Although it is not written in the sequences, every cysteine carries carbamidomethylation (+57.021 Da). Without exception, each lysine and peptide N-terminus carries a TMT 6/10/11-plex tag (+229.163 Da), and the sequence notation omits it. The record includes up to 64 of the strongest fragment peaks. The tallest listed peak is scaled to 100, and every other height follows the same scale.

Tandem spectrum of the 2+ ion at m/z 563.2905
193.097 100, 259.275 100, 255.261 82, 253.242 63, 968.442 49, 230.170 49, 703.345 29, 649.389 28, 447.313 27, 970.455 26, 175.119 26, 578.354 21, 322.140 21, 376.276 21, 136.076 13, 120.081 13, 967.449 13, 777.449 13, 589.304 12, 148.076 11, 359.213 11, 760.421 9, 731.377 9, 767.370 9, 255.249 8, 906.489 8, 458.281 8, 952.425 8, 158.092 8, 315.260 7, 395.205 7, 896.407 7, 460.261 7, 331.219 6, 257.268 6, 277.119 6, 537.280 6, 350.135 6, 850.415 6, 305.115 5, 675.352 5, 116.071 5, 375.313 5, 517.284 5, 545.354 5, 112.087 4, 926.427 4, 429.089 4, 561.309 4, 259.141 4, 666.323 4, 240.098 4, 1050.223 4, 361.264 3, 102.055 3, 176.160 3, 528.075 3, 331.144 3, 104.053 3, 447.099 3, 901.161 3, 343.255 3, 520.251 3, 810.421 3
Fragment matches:
m/z 230.17: tag ion
m/z 703.35: b4
m/z 175.12: y1
m/z 120.08: imm. F
m/z 589.30: b3
m/z 359.21: b1
m/z 767.37: y6
m/z 158.09: y1-NH3
m/z 460.26: b2
m/z 331.22: a1
m/z 537.28: y4
m/z 850.42: b5
m/z 675.35: a4
m/z 112.09: imm. R-NH3
m/z 561.31: a3
m/z 259.14: y2-NH3
m/z 666.32: y5
m/z 102.06: imm. E
m/z 520.25: y4-NH3
Sequences that fit:
1. ETENFTR, probability 99%
Chemical formula: C45[13C]4H77N12[15N]O17
Calculated monoisotopic mass: 1124.5665 Da
Error: -0.0 ppm
Share of listed intensity explained: 22%
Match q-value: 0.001
Protein: DZIP3-like HEPN domain-containing protein (MGAL_10B074980, A0A8B6H7Y4)
Position in protein: 196-202
Precursor neutral mass: 1124.566 Da

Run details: The sample derives from Mytilus galloprovincialis. Sample details: run type: fraction series; material: gills; mixed conditions: control, solvent control (acetone) and TDCPP 10 µg/L at 7 and 28 days; extract: high pH reversed-phase peptide fraction; fraction: fraction 1. Proteins were proteolysed with trypsin. The data come from LTQ Orbitrap Elite.